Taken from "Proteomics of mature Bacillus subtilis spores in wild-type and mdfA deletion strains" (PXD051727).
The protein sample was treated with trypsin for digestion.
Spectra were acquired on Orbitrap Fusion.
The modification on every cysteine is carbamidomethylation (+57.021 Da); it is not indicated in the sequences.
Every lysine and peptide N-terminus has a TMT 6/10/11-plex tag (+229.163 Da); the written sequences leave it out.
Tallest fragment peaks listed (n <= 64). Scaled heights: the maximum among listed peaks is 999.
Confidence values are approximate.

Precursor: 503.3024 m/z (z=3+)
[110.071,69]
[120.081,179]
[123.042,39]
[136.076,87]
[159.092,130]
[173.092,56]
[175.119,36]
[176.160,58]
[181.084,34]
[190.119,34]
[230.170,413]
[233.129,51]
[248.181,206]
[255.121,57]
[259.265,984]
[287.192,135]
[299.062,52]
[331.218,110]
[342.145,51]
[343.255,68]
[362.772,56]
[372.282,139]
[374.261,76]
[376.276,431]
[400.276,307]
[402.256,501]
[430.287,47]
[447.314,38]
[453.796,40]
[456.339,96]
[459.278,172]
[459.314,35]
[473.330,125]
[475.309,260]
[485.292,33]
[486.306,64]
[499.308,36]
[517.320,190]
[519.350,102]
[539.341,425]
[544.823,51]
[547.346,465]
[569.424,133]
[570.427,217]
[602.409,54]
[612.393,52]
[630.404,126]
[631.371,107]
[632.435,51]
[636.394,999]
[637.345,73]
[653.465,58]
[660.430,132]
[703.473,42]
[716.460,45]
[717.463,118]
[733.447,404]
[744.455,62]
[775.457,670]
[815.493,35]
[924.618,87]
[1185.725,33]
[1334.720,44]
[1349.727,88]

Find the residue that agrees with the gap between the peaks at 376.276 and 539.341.
Here the gap is 163.065, a match for tyrosine (Y) with its residue mass of 163.063.

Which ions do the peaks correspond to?
120.081 F immonium, 136.076 Y immonium, 230.170 tag ion, 287.192 b1, 372.282 a2, 376.276 y1, 400.276 b2, 519.350 a3, 539.341 y2, 547.346 b3, 632.435 a4, 636.394 y3, 660.430 b4, 733.447 y4, 775.457 b5

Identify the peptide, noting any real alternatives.
GIFLDPPYK (secure, 99%)